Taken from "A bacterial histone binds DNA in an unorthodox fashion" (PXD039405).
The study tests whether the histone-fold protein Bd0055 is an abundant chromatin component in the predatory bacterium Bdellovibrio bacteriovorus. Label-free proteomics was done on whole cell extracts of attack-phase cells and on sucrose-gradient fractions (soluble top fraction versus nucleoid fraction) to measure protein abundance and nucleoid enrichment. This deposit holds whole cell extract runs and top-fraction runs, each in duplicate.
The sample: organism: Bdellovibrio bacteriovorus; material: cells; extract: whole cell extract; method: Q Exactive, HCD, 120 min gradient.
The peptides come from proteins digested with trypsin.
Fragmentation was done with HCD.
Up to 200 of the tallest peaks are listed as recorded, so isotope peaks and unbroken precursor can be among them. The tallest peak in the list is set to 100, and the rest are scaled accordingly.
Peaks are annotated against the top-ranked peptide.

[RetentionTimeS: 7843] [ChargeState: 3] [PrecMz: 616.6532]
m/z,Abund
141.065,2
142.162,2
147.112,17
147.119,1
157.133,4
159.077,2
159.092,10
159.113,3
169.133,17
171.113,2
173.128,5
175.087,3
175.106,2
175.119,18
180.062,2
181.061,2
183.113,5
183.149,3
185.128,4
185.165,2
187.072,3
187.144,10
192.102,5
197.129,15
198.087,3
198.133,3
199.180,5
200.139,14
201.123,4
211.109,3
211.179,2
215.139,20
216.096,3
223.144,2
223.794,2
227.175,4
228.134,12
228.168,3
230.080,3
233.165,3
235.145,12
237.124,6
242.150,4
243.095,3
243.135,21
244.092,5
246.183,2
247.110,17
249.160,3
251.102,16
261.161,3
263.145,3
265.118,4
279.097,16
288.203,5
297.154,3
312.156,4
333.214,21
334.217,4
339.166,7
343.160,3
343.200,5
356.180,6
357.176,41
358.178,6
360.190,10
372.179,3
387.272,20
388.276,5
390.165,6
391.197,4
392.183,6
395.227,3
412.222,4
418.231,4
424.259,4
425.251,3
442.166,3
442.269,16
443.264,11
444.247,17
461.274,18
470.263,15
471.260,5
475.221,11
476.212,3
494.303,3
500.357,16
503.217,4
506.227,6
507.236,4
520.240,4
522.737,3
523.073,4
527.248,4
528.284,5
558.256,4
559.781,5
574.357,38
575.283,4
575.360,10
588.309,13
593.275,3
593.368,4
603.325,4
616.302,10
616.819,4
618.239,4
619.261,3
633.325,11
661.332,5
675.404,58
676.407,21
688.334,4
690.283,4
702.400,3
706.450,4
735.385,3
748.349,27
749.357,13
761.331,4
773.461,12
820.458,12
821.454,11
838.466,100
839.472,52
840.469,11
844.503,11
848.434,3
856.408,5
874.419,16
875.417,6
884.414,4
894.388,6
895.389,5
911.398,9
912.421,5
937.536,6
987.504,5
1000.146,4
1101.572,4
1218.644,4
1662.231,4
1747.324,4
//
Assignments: 838.466 [y7+] | 675.404 [y6+] | 839.472 [y7+ 13C] | 357.176 [b3+] | 574.357 [y5+] | 748.349 [b6+] | 676.407 [y6+ 13C] | 333.214 [y3+] | 243.135 [b2+] | 215.139 [a2+] | 461.274 [y4+] | 247.110 [int(YT-H2O)] | 444.247 [y4-NH3+] | 147.112 [y1+] | 251.102 [int(YD-CO)] | 279.097 [int(YD)] | 442.269 [a4+] | 470.263 [b4+] | 200.139 [int(NL-CO)] | 749.357 [b6+ 13C] | 820.458 [y7-H2O+] | 228.134 [int(NL)] | 633.325 [b5+] | 840.469 [y7+ 13C2] | 821.454 [y7-H2O+ 13C] | 443.264 [y4-H2O+] | 575.360 [y5+ 13C] | 339.166 [b3-H2O+] | 894.388 [b7-NH3+] | 392.183 [int(LYD)] | 237.124 [int(YT-CO)] | 358.178 [b3+ 13C] | 937.536 [y8+] | 506.227 [int(NLYD)] | 343.200 [int(TLQ)] | 895.389 [b7-NH3+ 13C] | 244.092 [int(EN)] | 334.217 [y3+ 13C] | 391.197 [int(NLY)] | 527.248 [int(YVYT)] | 520.240 [int(ENLY)] | 265.118 [int(YT)] | 242.150 [int(LQ)] | 198.087 [int(QS-H2O)] | 216.096 [int(QS)] | 246.183 [y2+]
Best candidate: IENLYDYVYTLQSVK - very high
Molecular formula: C86H130N18O27
Calculated monoisotopic mass: 1846.9353 Da
Mass error: +1.3 ppm
Explained intensity: 59%
Bond coverage: 13 of 14
Taxon: Bdellovibrio bacteriovorus
Measured neutral mass: 1846.938 Da